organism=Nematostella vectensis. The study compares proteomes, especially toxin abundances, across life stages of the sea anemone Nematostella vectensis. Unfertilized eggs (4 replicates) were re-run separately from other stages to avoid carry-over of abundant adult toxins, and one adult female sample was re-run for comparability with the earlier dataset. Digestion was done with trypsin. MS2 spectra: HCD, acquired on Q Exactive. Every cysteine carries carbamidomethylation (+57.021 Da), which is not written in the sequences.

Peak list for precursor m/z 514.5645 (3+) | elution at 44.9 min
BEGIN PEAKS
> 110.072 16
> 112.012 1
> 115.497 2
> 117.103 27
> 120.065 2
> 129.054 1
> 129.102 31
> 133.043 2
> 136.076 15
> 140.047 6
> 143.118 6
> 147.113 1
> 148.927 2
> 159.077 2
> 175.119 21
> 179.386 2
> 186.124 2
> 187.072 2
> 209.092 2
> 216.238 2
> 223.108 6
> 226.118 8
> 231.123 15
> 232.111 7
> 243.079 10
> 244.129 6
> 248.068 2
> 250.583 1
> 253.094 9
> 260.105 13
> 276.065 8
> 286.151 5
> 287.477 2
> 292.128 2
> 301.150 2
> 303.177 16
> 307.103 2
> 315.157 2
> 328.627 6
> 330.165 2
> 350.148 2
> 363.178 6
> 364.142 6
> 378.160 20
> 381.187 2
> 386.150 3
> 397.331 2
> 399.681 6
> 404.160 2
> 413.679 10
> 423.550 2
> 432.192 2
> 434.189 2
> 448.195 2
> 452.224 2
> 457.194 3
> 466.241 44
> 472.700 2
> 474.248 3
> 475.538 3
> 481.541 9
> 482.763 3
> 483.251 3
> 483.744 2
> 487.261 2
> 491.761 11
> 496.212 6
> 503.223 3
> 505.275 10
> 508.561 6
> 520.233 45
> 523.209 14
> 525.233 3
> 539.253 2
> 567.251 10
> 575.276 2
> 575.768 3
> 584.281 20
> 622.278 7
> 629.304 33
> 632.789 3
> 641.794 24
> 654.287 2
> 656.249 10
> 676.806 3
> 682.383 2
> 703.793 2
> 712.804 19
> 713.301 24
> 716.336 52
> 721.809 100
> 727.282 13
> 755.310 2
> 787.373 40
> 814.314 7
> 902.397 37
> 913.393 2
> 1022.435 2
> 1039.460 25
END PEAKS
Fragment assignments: 175.119 [y1 +R], 303.177 [y2 +Q], 466.241 [y3 +Y], 629.304 [y4 +Y], 315.157 [y4^2], 716.336 [y5 +S], 787.373 [y6 +A], 902.397 [y7 +D], 1039.460 [y8 +H], 520.233 [y8^2], 584.281 [y9^2 +K], 641.794 [y10^2 +D], 721.809 [y11^2 +C], 481.541 [y11^3], 260.105 [b2 +VC], 503.223 [b4 +DK], 755.310 [b6 +HD], 378.160 [b6^2], 413.679 [b7^2 +A], 457.194 [b8^2 +S], 286.151 [y2-NH3], 1022.435 [y8-NH3], 575.276 [y9-H2O^2], 575.768 [y9-NH3^2], 632.789 [y10-H2O^2], 712.804 [y11-H2O^2], 713.301 [y11-NH3^2], 622.278 [b5-H2O], 232.111 [a2], 508.561 [precursor-H2O^3], 159.077 [int(AS)], 187.072 [int(DA)], 244.129 [int(DK)], 248.068 [int(CD-CO)], 253.094 [int(HD)], 276.065 [int(CD)], 292.128 [int(YQ)], 381.187 [int(DKH)], 404.160 [int(CDK)], 452.224 [int(KHDA)], 496.212 [int(DKHD)], 110.072 [imm. H], 133.043 [imm. C(cam)], 136.076 [imm. Y]
Peptide call: VCDKHDASYYQR 99%
Modified residues: only the fixed ones | Chemical formula: C65H96N20O22S | Theoretical neutral mass: 1540.6729 Da | Precursor error: -0.8 ppm | Intensity explained: 71% | Backbone bonds with an ion: 11 of 11 | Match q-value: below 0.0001 | Protein match: coproporphyrinogen oxidase (NEMVEDRAFT_v1g229388, A7S4S5) | Position in protein: 170-181 | Species: Nematostella vectensis | Precursor neutral mass: 1540.672 Da | Order not fixed by the main ion series: none